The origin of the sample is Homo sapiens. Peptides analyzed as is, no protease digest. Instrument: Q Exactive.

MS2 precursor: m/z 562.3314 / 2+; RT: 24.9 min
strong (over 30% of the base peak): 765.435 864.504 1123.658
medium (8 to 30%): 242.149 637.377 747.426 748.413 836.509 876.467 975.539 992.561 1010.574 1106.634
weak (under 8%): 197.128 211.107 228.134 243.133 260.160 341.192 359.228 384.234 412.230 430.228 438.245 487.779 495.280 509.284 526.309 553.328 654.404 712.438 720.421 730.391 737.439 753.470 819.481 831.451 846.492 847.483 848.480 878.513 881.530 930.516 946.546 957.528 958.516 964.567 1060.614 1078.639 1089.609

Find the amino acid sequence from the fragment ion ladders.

Taking the precursor at m/z 562.3314 with its charge of 2+, we get a neutral mass of 1122.648 Da.

y series, read from the C-terminus, starting from water plus a proton (19.018):
y2 260.160: +241.142 = a gap that may be L/I + Q (this step gives no order)
y3 359.228: +99.068 = V
y? 712.438: +353.210 = a stretch that the mass alone does not identify
Spacing between the final y ion and MH+: 411.22 = a stretch that the mass alone does not identify

Starting from a proton (1.007), the b series reads from the N-terminus:
b? 341.192: +340.185 = a stretch that the mass alone does not identify
b? 412.230: +71.038 = A
b? 509.284: +97.054 = P
b? 637.377: +128.093 = K
b? 765.435: +128.058 = Q
b? 864.504: +99.069 = V
b? 992.561: +128.057 = Q
Step from the final b ion to the whole peptide (MH+ - H2O): 113.08 = L/I

From these steps alone: [340.185 Da]APKQVQL. L stands for leucine or isoleucine, which have the same mass.

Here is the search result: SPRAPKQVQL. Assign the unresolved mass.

SPR accounts for the 340.185 gap (calc. 340.186).
Peptide mass: 1122.651 Da (calculated).

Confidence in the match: almost certain, 99%
Fragment matches: [(260.160, "y2"), (359.228, "y3"), (712.438, "y6"), (341.192, "b3"), (412.230, "b4"), (509.284, "b5"), (637.377, "b6"), (765.435, "b7"), (864.504, "b8"), (992.561, "b9"), (242.149, "y2-H2O"), (243.133, "y2-NH3"), (747.426, "b7-H2O"), (748.413, "b7-NH3"), (846.492, "b8-H2O"), (847.483, "b8-NH3"), (975.539, "b9-NH3"), (487.779, "b9-H2O^2+"), (384.234, "a4"), (737.439, "a7"), (836.509, "a8"), (964.567, "a9"), (553.328, "parent-H2O^2+"), (1123.658, "parent"), (228.134, "internal QV")]